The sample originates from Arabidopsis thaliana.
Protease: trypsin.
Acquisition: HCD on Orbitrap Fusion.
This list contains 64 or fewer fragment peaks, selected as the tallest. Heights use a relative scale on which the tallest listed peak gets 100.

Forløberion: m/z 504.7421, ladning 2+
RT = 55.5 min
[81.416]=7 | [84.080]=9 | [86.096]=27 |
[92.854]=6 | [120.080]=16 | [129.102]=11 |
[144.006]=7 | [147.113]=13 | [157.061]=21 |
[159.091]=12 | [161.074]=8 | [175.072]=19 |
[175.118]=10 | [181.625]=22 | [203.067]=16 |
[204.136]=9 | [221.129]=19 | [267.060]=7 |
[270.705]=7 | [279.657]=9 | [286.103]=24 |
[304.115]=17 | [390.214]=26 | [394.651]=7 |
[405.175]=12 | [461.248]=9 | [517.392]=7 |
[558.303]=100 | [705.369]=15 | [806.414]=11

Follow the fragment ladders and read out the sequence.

With m/z 504.7421 and charge 2+, the precursor has a neutral mass of 1007.470 Da.

Series: y; read from: C-terminus; start: water plus a proton (19.018):
y1 147.113: +128.095 = K
y2 204.136: +57.023 = G
y3 390.214: +186.078 = W
y4 461.248: +71.034 = A
y5 558.303: +97.055 = P
y6 705.369: +147.066 = F
y7 806.414: +101.045 = T
Between the last y ion and the whole peptide (MH+): 202.06 = a gap that may be A + M, or C + V, or D + S (this step gives no order)

Reading the b ions from the N-terminus, with a proton (1.007) as the start:
b2 203.067: +202.060 = a gap that may be A + M, or C + V, or D + S (this step gives no order)
b3 304.115: +101.048 = T

Putting the steps together: [202.060 Da]TFPAWGK. This is not a full sequence.

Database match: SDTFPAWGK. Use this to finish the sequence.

Gap 202.060 -> SD (202.059)
Whole peptide: calculated 1007.471 Da, measured 1007.470.

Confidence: high, 99%
Labelled peaks: 84.080 = Imm-K-NH3, 120.080 = Imm-F, 129.102 = y1-H2O, 147.113 = y1, 159.091 = Imm-W, 175.072 = a2, 203.067 = b2, 204.136 = y2, 279.657 = y5++, 286.103 = b3-H2O, 304.115 = b3, 390.214 = y3, 461.248 = y4, 558.303 = y5, 705.369 = y6, 806.414 = y7